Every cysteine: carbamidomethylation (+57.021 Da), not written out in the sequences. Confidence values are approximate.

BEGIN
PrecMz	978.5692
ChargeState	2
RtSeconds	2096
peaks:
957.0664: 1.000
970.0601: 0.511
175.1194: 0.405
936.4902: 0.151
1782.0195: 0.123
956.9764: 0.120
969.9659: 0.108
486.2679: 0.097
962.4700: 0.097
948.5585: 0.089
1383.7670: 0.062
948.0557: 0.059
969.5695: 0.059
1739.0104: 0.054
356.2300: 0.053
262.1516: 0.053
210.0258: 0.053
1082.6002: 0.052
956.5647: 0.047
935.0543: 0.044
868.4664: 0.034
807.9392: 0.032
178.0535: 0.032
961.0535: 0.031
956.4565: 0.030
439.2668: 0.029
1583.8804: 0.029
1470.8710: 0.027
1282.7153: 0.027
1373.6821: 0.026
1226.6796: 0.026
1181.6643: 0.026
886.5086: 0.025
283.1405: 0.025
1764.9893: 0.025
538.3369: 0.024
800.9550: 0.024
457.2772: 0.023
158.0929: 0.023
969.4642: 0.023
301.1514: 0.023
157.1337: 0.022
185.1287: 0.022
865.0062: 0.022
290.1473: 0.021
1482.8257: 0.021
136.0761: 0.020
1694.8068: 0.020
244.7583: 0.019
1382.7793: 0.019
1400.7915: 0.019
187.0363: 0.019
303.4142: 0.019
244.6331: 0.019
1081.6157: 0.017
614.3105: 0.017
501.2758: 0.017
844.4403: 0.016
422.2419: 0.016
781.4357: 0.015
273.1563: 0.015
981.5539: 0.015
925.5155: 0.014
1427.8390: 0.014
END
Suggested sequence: AIK[Carbamyl]TVTTVTLSGVRPVDR (prob. 40%); else other (prob. 60%)
Peak assignments:
175.1194: y1
290.1473: y2
486.2679: y4
1400.7915: y13
800.9550: y15++
886.5086: y16++
185.1287: b2
356.2300: b3
457.2772: b4
1470.8710: b14
1782.0195: b17
158.0929: y1-NH3
781.4357: y7-NH3
868.4664: y8-NH3
981.5539: y9-NH3
1081.6157: y10-H2O
1082.6002: y10-NH3
1181.6643: y11-NH3
1282.7153: y12-NH3
1382.7793: y13-H2O
1383.7670: y13-NH3
1482.8257: y14-NH3
1583.8804: y15-NH3
439.2668: b4-H2O
538.3369: b5-H2O
1764.9893: b17-NH3
157.1337: a2
969.5695: prec-H2O++
970.0601: prec-NH3++
273.1563: int K[Carbamyl]T

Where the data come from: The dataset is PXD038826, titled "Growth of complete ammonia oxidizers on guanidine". The biological source of the sample is Candidatus Nitrospira inopinata. Proteomics of the comammox bacterium Nitrospira inopinata grown on guanidine or ammonium as sole substrate. The design compares protein expression between the two substrate treatments, with replicate cultures. Protease for the digest: trypsin. Spectra were recorded on Q Exactive HF using HCD fragmentation.